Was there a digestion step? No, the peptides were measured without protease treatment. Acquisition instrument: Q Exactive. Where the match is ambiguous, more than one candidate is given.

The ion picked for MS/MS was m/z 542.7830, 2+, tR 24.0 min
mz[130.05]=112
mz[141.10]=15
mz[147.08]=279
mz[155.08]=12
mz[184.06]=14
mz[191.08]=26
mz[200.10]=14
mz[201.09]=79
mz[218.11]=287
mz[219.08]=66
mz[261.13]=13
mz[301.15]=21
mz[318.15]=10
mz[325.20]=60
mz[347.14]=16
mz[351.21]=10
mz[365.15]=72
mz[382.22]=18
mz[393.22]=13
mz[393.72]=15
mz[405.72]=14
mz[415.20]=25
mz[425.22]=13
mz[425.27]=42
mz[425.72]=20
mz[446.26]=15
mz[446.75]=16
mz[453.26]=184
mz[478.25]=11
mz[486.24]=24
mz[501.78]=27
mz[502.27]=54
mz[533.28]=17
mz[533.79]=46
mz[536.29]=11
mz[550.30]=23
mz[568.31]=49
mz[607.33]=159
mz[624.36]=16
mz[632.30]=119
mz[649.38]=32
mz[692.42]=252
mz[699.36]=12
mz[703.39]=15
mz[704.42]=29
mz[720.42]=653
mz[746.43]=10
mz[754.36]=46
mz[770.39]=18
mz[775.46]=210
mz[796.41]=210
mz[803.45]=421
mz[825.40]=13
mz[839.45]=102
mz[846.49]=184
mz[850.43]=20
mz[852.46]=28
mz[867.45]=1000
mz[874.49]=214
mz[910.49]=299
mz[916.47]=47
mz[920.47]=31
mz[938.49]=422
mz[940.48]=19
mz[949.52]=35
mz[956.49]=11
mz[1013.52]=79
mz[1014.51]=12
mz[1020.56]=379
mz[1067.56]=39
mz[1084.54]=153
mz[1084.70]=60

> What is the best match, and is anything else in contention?
1. APRQPGLM(ox)AQ: 99%

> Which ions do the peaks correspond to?
867.45 is b8, 720.42 is b7, 938.49 is b9, 803.45 is b8-64, 910.49 is a9, 218.11 is y2, 147.08 is y1, 692.42 is a7, 874.49 is b9-64, 453.26 is b4, 607.33 is b6, 632.30 is y6, 130.05 is y1-17, 839.45 is a8, 201.09 is y2-17, 1013.52 is y9, 365.15 is y3, 219.08 is int M(ox)A, 325.20 is b3, 568.31 is y6-64, 916.47 is y8, 949.52 is y9-64, 649.38 is int PRQPGL, 920.47 is b9-18, 852.46 is y8-64, 191.08 is int M(ox)A-28, 415.20 is int PGLM(ox), 486.24 is int PGLM(ox)A, 550.30 is b5, 301.15 is y3-64, 425.72 is b8-17^2, 850.43 is b8-17, 382.22 is int PRQ, 533.28 is b5-17, 347.14 is y3-18, 703.39 is b7-17, 141.10 is a2, 200.10 is y2-18, 261.13 is int LM(ox), 425.22 is b8-18^2, 155.08 is int PG, 536.29 is int PRQPG, 318.15 is int GLM(ox)

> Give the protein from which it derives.
Coiled-coil-helix-coiled-coil-helix domain-containing protein 2 (CHCHD2, Q9Y6H1), residues 49 to 58; it is shared, with other genes numbering 1.

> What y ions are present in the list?
y1, y2, y3, y6, y8 and y9.

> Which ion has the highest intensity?
At m/z 867.45: b8, corresponding to the first 8 residues (APRQPGLM), charge 1+.

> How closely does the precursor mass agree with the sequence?
A theoretical m/z of 542.7820 puts the error at +1.8 ppm.